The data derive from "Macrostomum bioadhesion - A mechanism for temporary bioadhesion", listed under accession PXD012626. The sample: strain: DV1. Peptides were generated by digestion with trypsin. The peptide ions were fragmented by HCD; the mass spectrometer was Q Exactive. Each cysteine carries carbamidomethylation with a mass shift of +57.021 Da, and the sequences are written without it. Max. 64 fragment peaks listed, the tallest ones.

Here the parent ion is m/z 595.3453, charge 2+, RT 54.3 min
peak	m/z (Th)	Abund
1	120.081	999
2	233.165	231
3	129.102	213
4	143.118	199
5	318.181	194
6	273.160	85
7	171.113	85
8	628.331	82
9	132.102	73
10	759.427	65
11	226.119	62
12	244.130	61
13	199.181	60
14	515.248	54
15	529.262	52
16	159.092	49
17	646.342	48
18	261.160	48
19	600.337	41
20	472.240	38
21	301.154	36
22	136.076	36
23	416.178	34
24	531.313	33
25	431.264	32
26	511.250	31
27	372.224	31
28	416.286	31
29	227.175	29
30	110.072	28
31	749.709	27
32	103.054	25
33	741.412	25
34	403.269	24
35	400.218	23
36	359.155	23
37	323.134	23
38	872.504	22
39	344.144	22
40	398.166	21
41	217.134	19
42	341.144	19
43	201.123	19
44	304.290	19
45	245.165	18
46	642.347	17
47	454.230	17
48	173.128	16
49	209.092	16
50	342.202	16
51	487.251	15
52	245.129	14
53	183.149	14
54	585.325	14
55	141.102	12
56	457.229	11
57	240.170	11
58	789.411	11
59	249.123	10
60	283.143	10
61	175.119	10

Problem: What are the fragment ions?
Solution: y1 +L (132.10) | y4 +KGV (416.29) | y5 +D (531.31) | y6 +D (646.34) | y7 +I (759.43) | y8 +I (872.50) | b2 +GL (171.11) | b3 +F (318.18) | b4 +I (431.26) | y6-H2O (628.33) | y7-H2O (741.41) | a2 (143.12) | a4 (403.27) | internal-II-CO (199.18) | internal-II (227.18) | internal-LF-CO (233.17) | internal-DK (244.13) | internal-LF (261.16) | internal-DKG (301.15) | internal-IID (342.20) | internal-IDD (344.14) | internal-DDK (359.16) | internal-DKGV (400.22) | internal-DDKG (416.18) | internal-IIDD (457.23) | internal-IDDK (472.24) | Imm-F (120.08)

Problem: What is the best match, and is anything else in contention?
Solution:
  GLFIIDDKGVL, 0.99

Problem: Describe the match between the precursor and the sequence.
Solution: The m/z should be 595.3450 in theory, so the error is +0.5 ppm.